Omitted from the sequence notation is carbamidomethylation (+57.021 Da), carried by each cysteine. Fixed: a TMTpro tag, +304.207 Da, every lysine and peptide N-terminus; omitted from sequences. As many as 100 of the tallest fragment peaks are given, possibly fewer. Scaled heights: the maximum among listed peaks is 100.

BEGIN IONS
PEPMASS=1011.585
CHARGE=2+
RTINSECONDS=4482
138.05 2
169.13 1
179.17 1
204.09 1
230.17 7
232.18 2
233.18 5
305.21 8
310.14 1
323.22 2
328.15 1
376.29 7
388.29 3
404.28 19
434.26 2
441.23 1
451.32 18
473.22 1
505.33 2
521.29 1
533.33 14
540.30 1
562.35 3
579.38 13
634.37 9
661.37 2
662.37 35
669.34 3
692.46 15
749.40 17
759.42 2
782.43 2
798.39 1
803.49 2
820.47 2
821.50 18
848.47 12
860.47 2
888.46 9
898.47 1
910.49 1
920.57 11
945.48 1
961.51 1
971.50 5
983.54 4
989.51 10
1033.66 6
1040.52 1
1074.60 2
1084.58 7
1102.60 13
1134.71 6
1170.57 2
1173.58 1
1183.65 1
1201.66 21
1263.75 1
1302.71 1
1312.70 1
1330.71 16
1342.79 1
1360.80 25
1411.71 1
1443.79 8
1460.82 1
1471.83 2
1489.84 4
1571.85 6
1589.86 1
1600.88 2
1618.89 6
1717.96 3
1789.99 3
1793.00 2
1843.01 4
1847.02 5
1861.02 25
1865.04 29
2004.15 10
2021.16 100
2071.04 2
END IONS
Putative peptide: VEEPETLVELQK
Match confidence: 0.99
Modified residues: only the fixed ones | Elemental formula: C78[13C]14H154N16[15N]4O29 | Calculated monoisotopic mass: 2021.1542 Da | Bond coverage: 11 of 11 | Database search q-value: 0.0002 | Protein match: ATP synthase mitochondrial F1 complex assembly factor 2 (Atpaf2, A0ABK0LH14) | Precursor neutral mass: 2021.155 Da
Assignments: 451.32 y1, 579.38 y2, 692.46 y3, 821.50 y4, 920.57 y5, 1033.66 y6, 1134.71 y7, 1263.75 y8, 1360.80 y9, 1489.84 y10, 1618.89 y11, 404.28 b1, 533.33 b2, 662.37 b3, 759.42 b4, 888.46 b5, 989.51 b6, 1102.60 b7, 1201.66 b8, 1330.71 b9, 1443.79 b10, 1571.85 b11, 562.35 y2-NH3, 803.49 y4-H2O, 1342.79 y9-H2O, 1471.83 y10-H2O, 1600.88 y11-H2O, 971.50 b6-H2O, 1084.58 b7-H2O, 1183.65 b8-H2O, 1312.70 b9-H2O, 376.29 a1, 505.33 a2, 634.37 a3, 860.47 a5, 961.51 a6, 1074.60 a7, 1302.71 a9, 310.14 internal PET-H2O, 328.15 internal PET, 441.23 internal PETL, 540.30 internal PETLV, 669.34 internal PETLVE, 305.21 cleaved tag

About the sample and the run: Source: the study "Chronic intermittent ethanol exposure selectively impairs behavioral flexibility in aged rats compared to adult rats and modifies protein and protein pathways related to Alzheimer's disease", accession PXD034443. The sample was prepared from Rattus norvegicus. The sample: material: hippocampus; time: aged (70 weeks old at start); tmt mix: ethanol gavage and water gavage rats; fraction: 16. Digestion of the proteins employed trypsin. Mass spectrometer used: Q Exactive HF.